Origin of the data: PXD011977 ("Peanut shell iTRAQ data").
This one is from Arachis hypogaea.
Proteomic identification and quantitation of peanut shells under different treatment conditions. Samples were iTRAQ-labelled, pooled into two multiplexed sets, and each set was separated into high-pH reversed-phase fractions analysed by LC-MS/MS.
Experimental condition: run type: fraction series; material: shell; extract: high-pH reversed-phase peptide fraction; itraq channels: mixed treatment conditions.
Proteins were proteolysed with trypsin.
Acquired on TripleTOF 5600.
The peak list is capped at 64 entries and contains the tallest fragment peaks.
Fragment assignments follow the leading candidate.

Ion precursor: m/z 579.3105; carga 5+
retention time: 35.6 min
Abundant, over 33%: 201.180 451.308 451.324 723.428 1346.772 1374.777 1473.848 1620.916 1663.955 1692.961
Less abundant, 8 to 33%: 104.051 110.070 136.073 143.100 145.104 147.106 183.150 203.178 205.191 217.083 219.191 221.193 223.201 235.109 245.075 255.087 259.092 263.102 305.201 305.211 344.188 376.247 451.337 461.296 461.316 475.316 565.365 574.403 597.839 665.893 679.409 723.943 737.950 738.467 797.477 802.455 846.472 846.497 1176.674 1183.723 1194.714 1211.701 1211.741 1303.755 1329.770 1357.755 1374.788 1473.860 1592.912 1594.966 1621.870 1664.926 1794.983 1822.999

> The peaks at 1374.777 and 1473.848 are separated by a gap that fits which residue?
Here the gap is 99.071, a match for valine (V) with its residue mass of 99.068.

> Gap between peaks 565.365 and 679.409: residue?
The gap equals 114.044 and corresponds to asparagine (N), which has a residue mass of 114.043.

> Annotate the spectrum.
  1473.848 b10+
  1620.916 b11+
  1374.777 b9+
  451.324 y1+
  136.073 immonium Y
  565.365 y2+
  305.211 tag ion
  1357.755 b9-NH3+
  104.051 immonium M
  846.472 b12++
  461.316 b1+
  1183.723 a8+
  1822.999 b13+
  1211.701 b8+
  802.455 b11-NH3++
  597.839 b8-NH3++
  679.409 y3+

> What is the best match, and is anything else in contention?
(itraq8)-RPGRPIETYVFAMFDENNK(itraq8)
How sure: 0.99